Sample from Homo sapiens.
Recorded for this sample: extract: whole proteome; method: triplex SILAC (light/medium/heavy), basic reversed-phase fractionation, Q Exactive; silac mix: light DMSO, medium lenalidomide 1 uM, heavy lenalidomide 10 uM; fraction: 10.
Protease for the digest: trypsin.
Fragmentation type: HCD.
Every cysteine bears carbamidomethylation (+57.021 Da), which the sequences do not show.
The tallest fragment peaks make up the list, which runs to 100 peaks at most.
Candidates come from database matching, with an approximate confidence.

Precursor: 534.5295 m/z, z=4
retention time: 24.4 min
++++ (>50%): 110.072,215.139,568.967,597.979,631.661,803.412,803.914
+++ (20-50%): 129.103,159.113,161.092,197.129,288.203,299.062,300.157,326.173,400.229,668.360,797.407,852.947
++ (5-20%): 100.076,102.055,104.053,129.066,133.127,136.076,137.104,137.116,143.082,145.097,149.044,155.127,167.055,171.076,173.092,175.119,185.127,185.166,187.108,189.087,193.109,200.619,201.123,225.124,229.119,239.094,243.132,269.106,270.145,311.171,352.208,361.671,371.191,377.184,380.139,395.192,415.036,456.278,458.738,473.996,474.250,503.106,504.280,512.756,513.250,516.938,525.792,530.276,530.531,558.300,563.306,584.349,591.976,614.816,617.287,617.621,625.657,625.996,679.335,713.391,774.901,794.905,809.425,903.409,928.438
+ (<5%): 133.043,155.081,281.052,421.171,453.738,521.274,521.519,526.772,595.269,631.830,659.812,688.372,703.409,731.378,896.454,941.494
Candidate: EITSVGSSKREEEAKSELR
Confidence in the match: high
Elemental formula: C87H151N27O35 | Calculated mass: 2134.0866 Da | Precursor mass error: +1.1 ppm | Share of listed intensity explained: 42% | Protein match: Translation initiation factor eIF2B subunit delta (EIF2B4, Q9UI10) | Location: 283-301 | Species: Homo sapiens | Precursor neutral mass: 2134.089 Da | Residues the ladder does not order: E1-I2, S7-E13, A14-K15, S16-E17
Peaks accounted for: 175.119 y1, 288.203 y2, 504.280 y4, 703.409 y6, 352.208 y6^2, 774.901 y13^2, 516.938 y13^3, 803.412 y14^2, 852.947 y15^2, 568.967 y15^3, 896.454 y16^2, 597.979 y16^3, 631.661 y17^3, 473.996 y17^4, 243.132 b2, 614.816 y10-H2O^2, 794.905 y14-NH3^2, 225.124 b2-H2O, 326.173 b3-H2O, 102.055 a1, 215.139 a2, 474.250 y17^4 iso1, 803.914 y14^2 iso1